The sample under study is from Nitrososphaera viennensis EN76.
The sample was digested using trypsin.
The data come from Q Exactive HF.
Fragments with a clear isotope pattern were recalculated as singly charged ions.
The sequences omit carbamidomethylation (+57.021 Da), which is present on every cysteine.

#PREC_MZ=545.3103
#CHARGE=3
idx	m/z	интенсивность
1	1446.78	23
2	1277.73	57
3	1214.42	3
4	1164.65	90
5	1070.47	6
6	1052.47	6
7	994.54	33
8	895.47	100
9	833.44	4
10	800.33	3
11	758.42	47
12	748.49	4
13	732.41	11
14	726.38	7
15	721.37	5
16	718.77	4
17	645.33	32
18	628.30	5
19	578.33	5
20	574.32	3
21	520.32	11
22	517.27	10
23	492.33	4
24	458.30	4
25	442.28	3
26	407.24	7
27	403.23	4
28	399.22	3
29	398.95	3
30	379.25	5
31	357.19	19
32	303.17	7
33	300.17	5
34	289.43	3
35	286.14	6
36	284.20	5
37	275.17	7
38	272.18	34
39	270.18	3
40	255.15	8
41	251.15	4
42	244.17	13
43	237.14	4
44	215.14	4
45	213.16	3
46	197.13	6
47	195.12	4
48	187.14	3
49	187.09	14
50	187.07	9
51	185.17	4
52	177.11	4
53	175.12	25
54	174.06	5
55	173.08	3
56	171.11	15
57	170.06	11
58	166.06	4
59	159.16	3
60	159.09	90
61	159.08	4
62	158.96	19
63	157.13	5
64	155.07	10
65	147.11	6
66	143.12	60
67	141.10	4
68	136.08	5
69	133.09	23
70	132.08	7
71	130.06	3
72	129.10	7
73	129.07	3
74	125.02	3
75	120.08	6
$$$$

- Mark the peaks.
  y7 = 895.47 | imm(W) = 159.09 | y10 = 1164.65 | a2 = 143.12 | y11 = 1277.73 | y6 = 758.42 | int. LW-CO = 272.18 | y8 = 994.54 | y5 = 645.33 | y1 = 175.12 | y12-NH3 = 1446.78 | b3 = 357.19 | b2 = 171.11 | y12 2+ = 732.41 | y4 = 517.27 | int. GLVH = 407.24 | int. IGL = 284.20 | y5-NH3 = 628.30 | int. LW = 300.17 | int. LV-CO = 185.17 | y3 = 403.23 | int. HL = 251.15 | int. VH = 237.14 | y10-NH3 2+ = 574.32 | int. LV = 213.16 | int. GLV = 270.18

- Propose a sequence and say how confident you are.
  GLWIGLVHLQNLDR
Probability: 99%